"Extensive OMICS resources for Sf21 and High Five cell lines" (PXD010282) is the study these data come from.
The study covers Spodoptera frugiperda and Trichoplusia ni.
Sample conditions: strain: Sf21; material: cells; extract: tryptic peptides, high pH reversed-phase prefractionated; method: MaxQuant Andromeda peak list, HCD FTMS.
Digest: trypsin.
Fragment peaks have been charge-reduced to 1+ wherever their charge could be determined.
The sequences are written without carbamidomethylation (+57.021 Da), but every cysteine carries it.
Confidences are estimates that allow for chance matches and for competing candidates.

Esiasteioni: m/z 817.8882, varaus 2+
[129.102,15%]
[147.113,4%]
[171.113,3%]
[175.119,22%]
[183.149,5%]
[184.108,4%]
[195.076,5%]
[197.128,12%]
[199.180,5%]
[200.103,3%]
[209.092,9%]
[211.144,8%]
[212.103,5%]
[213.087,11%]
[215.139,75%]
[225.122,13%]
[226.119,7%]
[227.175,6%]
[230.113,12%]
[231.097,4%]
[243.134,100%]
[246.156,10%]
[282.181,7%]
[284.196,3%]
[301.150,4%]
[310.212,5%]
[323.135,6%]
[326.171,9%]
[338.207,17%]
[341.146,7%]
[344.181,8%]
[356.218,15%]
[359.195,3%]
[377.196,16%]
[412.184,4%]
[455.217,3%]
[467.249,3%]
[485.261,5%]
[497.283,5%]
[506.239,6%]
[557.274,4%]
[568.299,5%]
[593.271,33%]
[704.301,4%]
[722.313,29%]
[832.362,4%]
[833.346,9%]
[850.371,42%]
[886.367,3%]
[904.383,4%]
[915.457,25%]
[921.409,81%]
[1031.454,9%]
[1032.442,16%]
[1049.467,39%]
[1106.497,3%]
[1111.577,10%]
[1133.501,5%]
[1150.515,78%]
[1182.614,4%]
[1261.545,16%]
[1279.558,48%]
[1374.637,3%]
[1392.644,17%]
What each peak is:
175.119 y1
199.180 int(LL-CO)
200.103 int(QA)
212.103 int(TQ-H2O)
213.087 int(ET-H2O)
215.139 a2
225.122 b2-H2O
227.175 int(LL)
230.113 int(TQ)
231.097 int(ET)
243.134 b2
246.156 y2
301.150 int(TQA)
326.171 int(LET-H2O)
338.207 b3-H2O
344.181 int(LET)
356.218 b3
377.196 y3
467.249 b4-H2O
485.261 b4
506.239 y4
568.299 b5-H2O
593.271 y5
704.301 y6-H2O
722.313 y6
832.362 y7-H2O
833.346 y7-NH3
850.371 y7
904.383 y8-NH3
921.409 y8
1031.454 y9-H2O
1032.442 y9-NH3
1049.467 y9
1150.515 y10
1261.545 y11-H2O
1279.558 y11
1374.637 y12-H2O
1392.644 y12
Best match: ELLETQAQESEMAR - firm, 99%
Calculated mass: 1633.7618 Da
Precursor mass error: +0.1 ppm
Matched intensity: 82%
Cleavages seen: 12 of 13
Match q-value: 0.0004
Measured neutral mass: 1633.762 Da
Residues the ladder does not order: E1-L2